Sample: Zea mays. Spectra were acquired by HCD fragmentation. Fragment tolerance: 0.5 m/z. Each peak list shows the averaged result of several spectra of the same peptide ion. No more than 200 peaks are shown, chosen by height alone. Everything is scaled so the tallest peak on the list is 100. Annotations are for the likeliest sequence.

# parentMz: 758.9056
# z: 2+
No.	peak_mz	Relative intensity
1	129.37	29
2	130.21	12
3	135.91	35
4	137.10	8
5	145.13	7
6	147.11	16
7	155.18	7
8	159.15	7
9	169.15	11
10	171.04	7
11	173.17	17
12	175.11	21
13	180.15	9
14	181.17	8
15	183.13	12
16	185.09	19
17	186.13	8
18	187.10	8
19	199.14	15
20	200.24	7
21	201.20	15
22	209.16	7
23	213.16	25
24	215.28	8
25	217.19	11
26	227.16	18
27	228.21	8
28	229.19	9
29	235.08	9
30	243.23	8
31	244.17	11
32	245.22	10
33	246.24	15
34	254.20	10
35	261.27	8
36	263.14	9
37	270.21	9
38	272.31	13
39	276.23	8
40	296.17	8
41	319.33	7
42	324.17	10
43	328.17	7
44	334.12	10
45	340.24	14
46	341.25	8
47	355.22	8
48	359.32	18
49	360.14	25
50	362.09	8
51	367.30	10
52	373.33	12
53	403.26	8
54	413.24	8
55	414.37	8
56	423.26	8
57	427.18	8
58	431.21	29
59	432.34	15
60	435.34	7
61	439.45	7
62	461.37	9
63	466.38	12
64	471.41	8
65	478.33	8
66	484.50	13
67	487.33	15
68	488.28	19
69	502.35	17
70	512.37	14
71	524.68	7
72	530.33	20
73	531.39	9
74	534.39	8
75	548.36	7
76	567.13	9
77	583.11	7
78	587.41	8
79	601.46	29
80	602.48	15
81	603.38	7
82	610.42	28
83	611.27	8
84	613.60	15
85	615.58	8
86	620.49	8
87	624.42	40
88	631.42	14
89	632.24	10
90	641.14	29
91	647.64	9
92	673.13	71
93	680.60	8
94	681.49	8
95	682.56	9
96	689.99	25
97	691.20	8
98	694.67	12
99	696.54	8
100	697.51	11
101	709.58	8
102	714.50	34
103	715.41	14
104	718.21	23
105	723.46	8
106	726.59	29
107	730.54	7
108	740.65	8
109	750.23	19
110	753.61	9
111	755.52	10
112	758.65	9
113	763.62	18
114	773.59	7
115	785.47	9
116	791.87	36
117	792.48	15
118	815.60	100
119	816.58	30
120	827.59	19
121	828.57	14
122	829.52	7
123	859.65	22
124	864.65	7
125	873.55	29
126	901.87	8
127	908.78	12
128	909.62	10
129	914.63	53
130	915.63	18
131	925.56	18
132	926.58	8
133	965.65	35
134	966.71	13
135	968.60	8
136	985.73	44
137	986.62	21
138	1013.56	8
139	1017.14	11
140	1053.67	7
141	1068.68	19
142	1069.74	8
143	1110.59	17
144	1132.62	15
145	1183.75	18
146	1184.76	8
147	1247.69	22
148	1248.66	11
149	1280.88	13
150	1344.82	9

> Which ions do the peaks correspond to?
175.11 = y_1, 246.24 = y_2, 359.32 = y_3, 488.28 = y_4, 601.46 = y_5, 714.50 = y_6, 815.60 = y_7, 914.63 = y_8, 985.73 = y_9, 1132.62 = y_10, 1247.69 = y_11, 624.42 = y_11^2+, 1344.82 = y_12, 673.13 = y_12^2+, 723.46 = y_13^2+, 173.17 = b_2, 270.21 = b_3, 229.19 = y_2-NH3, 696.54 = y_6-H2O, 697.51 = y_6-NH3, 968.60 = y_9-NH3, 155.18 = b_2-H2O, 367.30 = b_4-H2O, 145.13 = a_2, 750.23 = precursor-H2O^2+, 602.48 = y_5 isotope, 715.41 = y_6 isotope, 816.58 = y_7 isotope, 915.63 = y_8 isotope, 986.62 = y_9 isotope, 1248.66 = y_11 isotope

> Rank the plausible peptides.
1. ATPDM[Oxidation]AVTLLEIAR: 0.99

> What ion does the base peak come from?
It is y_7 at m/z 815.60: the last 7 residues (TLLEIAR), charge 1+.